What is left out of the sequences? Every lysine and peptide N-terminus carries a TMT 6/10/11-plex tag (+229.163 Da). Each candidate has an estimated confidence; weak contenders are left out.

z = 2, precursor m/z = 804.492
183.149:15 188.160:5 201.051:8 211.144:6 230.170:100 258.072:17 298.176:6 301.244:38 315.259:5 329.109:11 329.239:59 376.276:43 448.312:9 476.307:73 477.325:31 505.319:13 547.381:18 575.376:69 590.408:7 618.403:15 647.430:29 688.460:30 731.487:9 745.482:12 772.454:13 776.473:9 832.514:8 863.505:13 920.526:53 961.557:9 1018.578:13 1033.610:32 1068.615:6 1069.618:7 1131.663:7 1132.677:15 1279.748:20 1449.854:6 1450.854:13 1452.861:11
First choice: VFVIGSEGITK
Estimated probability: 99%
Elemental formula: C69[13C]8H128N14[15N]2O20
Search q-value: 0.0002
Neutral mass: 1606.969 Da
Stretches of unproven order: none
Annotation: 230.170 = intact tag, 301.244 = a1, 329.239 = b1, 376.276 = y1, 448.312 = a2, 476.307 = b2, 477.325 = y2, 547.381 = a3, 575.376 = b3, 590.408 = y3, 647.430 = y4, 688.460 = b4, 745.482 = b5, 776.473 = y5, 832.514 = b6, 863.505 = y6, 920.526 = y7, 961.557 = b7, 1018.578 = b8, 1033.610 = y8, 1131.663 = b9, 1132.677 = y9, 1279.748 = y10

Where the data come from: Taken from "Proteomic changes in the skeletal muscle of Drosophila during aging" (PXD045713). organism=Drosophila melanogaster. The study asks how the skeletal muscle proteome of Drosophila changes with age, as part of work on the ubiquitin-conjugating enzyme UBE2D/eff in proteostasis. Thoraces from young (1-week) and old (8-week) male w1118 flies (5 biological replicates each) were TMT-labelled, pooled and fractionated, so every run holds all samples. Recorded for this sample: run type: fraction series; strain: w1118; material: thorax (skeletal muscle), male; mixed conditions: age 1 week and 8 weeks; fraction: 11. The protease used was trypsin. Instrument: Orbitrap Fusion (fragmentation by HCD).